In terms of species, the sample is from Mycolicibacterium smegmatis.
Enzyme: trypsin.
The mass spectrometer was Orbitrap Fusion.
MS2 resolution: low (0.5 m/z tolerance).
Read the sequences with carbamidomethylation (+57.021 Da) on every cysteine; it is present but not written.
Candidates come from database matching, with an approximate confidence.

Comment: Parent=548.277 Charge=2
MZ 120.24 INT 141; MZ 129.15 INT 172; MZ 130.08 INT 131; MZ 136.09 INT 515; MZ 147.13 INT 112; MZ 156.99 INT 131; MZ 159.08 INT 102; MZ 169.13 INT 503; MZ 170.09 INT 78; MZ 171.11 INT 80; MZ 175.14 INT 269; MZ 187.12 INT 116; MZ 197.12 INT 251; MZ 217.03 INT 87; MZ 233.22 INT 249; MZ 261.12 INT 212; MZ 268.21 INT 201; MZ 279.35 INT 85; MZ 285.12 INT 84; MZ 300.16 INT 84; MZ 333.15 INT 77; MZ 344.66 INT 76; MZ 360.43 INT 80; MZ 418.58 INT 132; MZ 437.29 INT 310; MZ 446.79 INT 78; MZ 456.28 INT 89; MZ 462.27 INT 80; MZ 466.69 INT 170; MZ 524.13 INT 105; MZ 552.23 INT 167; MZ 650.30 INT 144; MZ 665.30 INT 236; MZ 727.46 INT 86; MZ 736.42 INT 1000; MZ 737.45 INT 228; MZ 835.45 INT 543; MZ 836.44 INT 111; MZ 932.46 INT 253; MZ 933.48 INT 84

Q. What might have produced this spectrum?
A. YPVALDFDR (confidence 99%)

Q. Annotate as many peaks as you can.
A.
175.14	y(1)
437.29	y(3)
552.23	y(4)
665.30	y(5)
333.15	y(5)^2
736.42	y(6)
835.45	y(7)
932.46	y(8)
466.69	y(8)^2
261.12	b(2)
233.22	a(2)
120.24	imm. F
737.45	y(6) 13C
836.44	y(7) 13C
933.48	y(8) 13C